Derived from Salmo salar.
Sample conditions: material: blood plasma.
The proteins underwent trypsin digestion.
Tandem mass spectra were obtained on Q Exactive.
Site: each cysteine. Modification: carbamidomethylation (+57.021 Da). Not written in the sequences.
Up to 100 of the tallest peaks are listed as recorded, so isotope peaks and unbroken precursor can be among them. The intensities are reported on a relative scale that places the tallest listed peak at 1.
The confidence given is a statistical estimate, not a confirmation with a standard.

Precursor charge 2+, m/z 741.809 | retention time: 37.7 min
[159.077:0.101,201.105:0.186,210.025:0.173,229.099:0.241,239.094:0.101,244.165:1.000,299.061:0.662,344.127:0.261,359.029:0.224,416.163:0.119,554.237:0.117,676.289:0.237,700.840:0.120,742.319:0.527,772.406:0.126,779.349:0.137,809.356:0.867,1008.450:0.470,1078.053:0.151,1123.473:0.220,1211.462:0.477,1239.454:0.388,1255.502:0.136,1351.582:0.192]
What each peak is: none made
Proposed sequence: no confident match
Observed mass: 1481.603 Da